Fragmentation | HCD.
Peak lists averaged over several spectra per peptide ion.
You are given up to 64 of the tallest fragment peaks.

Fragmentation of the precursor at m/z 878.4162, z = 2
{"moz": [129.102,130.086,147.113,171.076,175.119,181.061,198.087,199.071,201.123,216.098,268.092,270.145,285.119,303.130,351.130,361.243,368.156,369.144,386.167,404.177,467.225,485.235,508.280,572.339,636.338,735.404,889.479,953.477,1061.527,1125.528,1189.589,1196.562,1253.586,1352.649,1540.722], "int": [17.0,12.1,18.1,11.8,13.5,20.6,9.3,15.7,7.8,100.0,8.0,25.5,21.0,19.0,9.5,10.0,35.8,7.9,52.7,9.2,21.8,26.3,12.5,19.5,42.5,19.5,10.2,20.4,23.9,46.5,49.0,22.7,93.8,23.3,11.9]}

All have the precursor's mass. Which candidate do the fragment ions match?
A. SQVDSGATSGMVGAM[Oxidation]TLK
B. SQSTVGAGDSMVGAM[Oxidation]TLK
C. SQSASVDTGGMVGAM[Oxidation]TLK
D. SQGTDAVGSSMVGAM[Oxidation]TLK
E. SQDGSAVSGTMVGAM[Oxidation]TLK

Answer B: SQSTVGAGDSMVGAM[Oxidation]TLK. Counting the matched b and y ions gives 7 for A, 14 for B, 9 for C, 9 for D and 7 for E.

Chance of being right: 0.99
Marked peaks: 129.102 -> y1-H2O; 130.086 -> y1-NH3; 147.113 -> y1; 198.087 -> b2-H2O; 199.071 -> b2-NH3; 201.123 -> int(TV); 216.098 -> b2; 285.119 -> b3-H2O; 303.130 -> b3; 361.243 -> y3; 386.167 -> b4-H2O; 404.177 -> b4; 485.235 -> b5-H2O; 508.280 -> y4; 572.339 -> y6-CH4SO; 636.338 -> y6; 735.404 -> y7; 889.479 -> y9-CH4SO; 953.477 -> y9; 1061.527 -> y11-CH4SO; 1125.528 -> y11; 1189.589 -> y13-CH4SO; 1196.562 -> y12; 1253.586 -> y13; 1352.649 -> y14; 1540.722 -> y16